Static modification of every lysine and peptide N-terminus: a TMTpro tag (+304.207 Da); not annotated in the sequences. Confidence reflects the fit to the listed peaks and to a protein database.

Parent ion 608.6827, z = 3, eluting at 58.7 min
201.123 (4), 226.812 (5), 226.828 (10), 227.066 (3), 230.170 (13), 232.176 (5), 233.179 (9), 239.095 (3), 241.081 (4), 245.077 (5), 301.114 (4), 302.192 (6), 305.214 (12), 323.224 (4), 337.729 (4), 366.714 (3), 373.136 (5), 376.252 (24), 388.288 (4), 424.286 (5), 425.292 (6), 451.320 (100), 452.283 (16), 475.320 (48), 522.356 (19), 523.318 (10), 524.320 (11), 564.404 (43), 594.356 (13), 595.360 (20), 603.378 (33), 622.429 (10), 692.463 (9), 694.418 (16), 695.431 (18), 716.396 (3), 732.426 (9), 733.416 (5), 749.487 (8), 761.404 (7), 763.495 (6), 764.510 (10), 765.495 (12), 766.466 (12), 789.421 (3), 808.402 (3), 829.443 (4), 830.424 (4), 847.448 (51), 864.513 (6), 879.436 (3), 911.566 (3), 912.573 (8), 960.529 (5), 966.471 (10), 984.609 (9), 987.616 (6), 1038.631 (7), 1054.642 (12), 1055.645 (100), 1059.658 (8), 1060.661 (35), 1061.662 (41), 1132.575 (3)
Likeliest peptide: AVQEDLDGQIK (99%)
Formula: C67[13C]14H136N16[15N]4O26
Monoisotopic mass: 1823.0286 Da
Precursor mass error: -1.3 ppm
Bond coverage: 10 of 10
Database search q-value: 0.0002
From protein: Flagellar hook-associated protein 1 (flgK, Q6MQD3)
Location: 157-167
Species: Bdellovibrio bacteriovorus
Measured neutral mass: 1823.026 Da
Residues the ladder does not order: none
Peak assignments: 451.320 y1 | 847.448 b5 | 475.320 b2 | 564.404 y2 | 603.378 b3 | 376.252 b1 | 305.214 intact tag | 732.426 b4 | 692.463 y3 | 749.487 y4 | 864.513 y5 | 960.529 b6 | 373.136 internal QED | 301.114 internal DGQ | 830.424 b5-NH3 | 829.443 b5-H2O | 1132.575 b8

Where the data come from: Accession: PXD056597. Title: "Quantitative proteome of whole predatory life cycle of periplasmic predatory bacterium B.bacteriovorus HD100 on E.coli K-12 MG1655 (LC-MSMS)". The biological material was derived from Bdellovibrio bacteriovorus HD100. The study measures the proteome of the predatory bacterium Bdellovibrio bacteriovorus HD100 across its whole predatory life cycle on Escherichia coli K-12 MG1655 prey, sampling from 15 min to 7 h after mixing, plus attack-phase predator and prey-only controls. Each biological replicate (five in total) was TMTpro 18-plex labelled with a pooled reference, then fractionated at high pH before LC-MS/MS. Experimental condition: strain: HD100 and K-12 MG1655; material: cell pellet; genotype: wild type; medium: Ca/HEPES buffer. Peptides were produced with trypsin as the protease. Measured on Orbitrap Fusion Lumos.